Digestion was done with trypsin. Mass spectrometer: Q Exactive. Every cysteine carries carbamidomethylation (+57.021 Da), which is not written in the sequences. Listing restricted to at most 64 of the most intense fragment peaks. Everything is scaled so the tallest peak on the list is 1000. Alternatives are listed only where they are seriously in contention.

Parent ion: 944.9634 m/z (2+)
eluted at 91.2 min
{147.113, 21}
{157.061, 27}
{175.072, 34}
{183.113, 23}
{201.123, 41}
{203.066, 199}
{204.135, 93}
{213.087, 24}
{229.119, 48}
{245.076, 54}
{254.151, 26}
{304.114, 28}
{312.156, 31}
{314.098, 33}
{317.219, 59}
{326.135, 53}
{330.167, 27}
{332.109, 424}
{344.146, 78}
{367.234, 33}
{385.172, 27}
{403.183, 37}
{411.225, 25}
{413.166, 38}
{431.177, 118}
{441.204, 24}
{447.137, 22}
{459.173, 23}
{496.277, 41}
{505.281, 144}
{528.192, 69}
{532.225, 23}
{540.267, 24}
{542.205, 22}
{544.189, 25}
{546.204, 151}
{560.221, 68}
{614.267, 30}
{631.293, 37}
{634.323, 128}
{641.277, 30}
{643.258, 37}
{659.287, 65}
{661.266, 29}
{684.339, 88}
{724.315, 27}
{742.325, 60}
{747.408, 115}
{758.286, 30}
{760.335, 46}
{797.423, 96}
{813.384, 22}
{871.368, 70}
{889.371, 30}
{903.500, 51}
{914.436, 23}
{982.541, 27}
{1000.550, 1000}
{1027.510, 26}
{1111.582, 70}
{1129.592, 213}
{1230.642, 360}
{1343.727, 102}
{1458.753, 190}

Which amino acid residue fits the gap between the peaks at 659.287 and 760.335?
With a residue mass of 101.048, threonine (T) matches the gap of 101.048.

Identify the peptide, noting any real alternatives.
SDEVDLTEPGVIEGMIGK (confidence 99%)

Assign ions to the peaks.
y1	147.113
a2	175.072
EV-CO internal	201.123
b2	203.066
y2	204.135
EV internal	229.119
DE internal	245.076
PGV internal	254.151
a3	304.114
DLT-H2O internal	312.156
b3-H2O	314.098
y3	317.219
DEV-H2O internal	326.135
DLT internal	330.167
b3	332.109
DEV internal	344.146
PGVI internal	367.234
TEPG internal	385.172
a4	403.183
b4-H2O	413.166
b4	431.177
DEVD internal	459.173
PGVIE internal	496.277
y5	505.281
b5-H2O	528.192
b5	546.204
a6	631.293
y6	634.323
b6-H2O	641.277
b6	659.287
b7-H2O	742.325
y7	747.408
b7	760.335
b8-H2O	871.368
b8	889.371
y9	903.500
y10-H2O	982.541
y10	1000.550
y11-H2O	1111.582
y11	1129.592
y12	1230.642
y13	1343.727
y14	1458.753

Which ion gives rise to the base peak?
mz=1000.550; ion=y10; description=the last 10 residues (PGVIEGMIGK), charge 1+

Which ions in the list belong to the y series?
y1, y2, y3, y5, y6, y7, y9, y10, y11, y12, y13 and y14.

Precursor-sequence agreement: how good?
m/z (calc) = 944.9641; error = -0.7 ppm.